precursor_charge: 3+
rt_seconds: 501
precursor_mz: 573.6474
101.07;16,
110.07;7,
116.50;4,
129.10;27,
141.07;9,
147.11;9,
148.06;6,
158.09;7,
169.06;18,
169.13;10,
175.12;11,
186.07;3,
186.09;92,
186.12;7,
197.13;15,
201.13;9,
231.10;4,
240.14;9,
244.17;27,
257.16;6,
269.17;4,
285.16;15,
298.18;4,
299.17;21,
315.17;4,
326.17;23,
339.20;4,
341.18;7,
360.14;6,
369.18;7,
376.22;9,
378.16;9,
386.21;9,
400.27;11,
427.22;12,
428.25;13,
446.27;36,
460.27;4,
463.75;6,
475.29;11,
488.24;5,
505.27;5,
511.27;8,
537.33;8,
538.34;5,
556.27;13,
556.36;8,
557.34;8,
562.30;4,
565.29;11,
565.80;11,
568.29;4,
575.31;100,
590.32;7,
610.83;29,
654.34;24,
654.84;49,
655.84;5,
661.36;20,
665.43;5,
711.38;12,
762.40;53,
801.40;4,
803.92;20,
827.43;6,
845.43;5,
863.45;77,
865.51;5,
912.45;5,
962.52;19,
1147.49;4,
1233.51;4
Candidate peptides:
- LGQISPEEAEKHPKR 0.90
Modified residues: none; Formula: C74H123N23O24; Monoisotopic mass: 1717.9111 Da; Precursor mass error: +5.4 ppm; Matched intensity: 14%; Cleavages seen: 9 of 14; Protein: Phosphoprotein phosphatase (DEACI_0836, A0A8S0Y458); Order not fixed by the main ion series: L1-Q3, A9-E10, P13-K14
Fragment matches: 610.83 (y10++), 654.34 (y11++), 299.17 (b3+), 101.07 (immonium Q), 400.27 (y3+), 175.12 (y1+), 537.33 (y4+), 158.09 (y1-NH3+), 110.07 (immonium H), 665.43 (y5+), 865.51 (y7+), 269.17 (y4++), 562.30 (y9++)

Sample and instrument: The sample analysed here came from Acididesulfobacillus acetoxydans. The sample: strain: DSM 29876; material: cells; medium: anoxic basal medium with glycerol and yeast extract; time: mid-exponential phase; treatment: sulfate as electron acceptor (20 mM sulfate). Protein cleavage by trypsin. Acquisition: HCD on Orbitrap Exploris 480.